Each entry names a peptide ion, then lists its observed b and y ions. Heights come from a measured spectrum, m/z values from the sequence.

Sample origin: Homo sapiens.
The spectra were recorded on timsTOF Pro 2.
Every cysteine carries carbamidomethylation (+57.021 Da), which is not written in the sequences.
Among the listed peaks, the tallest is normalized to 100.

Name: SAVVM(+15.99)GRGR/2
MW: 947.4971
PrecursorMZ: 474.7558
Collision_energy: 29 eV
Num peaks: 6
357.213 19 b4
388.242 97 y3
592.298 66 y5
691.367 91 y6
790.435 66 y7
861.472 100 y8

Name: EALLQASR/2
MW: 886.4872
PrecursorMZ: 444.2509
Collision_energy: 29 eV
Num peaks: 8
314.171 25 b3
333.188 30 y3
427.255 21 b4
461.247 39 y4
574.331 100 y5
626.351 17 b6
687.415 43 y6
758.452 22 y7

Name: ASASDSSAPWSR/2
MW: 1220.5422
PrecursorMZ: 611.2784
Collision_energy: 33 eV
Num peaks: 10
432.173 40 b5
519.205 75 b6
545.283 67 y4
616.320 68 y5
677.274 54 b8
703.352 100 y6
790.384 97 y7
905.411 61 y8
992.443 59 y9
1063.480 85 y10

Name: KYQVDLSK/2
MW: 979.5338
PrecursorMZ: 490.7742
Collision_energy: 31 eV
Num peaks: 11
234.145 66 y2
292.166 50 b2
347.229 41 y3
420.224 63 b3
462.256 24 y4
561.324 46 y5
634.320 70 b5
689.383 65 y6
747.404 23 b6
834.436 43 b7
852.446 100 y7

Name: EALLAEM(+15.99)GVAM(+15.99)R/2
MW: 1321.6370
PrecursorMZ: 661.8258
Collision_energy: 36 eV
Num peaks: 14
314.171 55 b3
393.191 70 y3
427.255 55 b4
492.260 54 y4
498.292 32 b5
549.281 66 y5
627.335 43 b6
696.317 52 y6
825.359 55 y7
831.392 35 b8
896.396 45 y8
930.460 58 b9
1009.481 100 y9
1122.565 7 y10

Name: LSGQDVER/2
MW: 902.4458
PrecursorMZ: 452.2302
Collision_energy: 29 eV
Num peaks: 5
403.230 100 y3
518.257 61 y4
646.315 58 y5
703.337 100 y6
790.369 68 y7

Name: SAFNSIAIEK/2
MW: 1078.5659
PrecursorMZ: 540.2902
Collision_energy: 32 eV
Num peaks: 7
389.239 100 y3
460.277 73 y4
573.361 65 y5
620.304 13 b6
660.393 92 y6
774.436 68 y7
921.504 54 y8

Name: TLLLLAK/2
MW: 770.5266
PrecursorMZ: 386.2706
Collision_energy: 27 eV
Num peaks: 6
218.150 73 y2
331.234 49 y3
441.307 30 b4
444.318 100 y4
557.402 98 y5
670.486 42 y6

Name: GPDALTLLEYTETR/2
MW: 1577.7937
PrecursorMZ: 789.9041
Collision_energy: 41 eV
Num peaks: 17
270.108 48 b3
276.167 47 y2
341.146 66 b4
454.230 62 b5
506.257 53 y4
555.277 39 b6
668.361 40 b7
669.320 84 y5
781.445 32 b8
798.363 69 y6
910.488 61 b9
911.447 100 y7
1024.531 63 y8
1125.579 70 y9
1174.599 22 b11
1238.663 30 y10
1309.700 23 y11

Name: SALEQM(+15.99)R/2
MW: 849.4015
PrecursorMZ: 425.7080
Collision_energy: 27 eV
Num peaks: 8
272.160 86 b3
322.154 44 y2
450.213 42 y3
529.262 42 b5
579.255 100 y4
676.297 47 b6
692.340 30 y5
763.377 44 y6

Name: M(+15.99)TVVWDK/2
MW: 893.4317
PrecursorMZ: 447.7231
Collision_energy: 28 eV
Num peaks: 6
348.159 62 b3
447.227 39 b4
448.219 100 y3
547.287 40 y4
646.356 73 y5
747.404 5 y6

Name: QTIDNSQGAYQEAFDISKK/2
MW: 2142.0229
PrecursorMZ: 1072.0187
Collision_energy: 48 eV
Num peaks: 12
362.240 65 y3
475.324 63 y4
590.351 40 y5
659.299 43 b6
737.419 27 y6
787.358 41 b7
808.456 50 y7
844.380 58 b8
915.417 50 b9
937.499 100 y8
1335.581 11 b12
1685.813 64 y15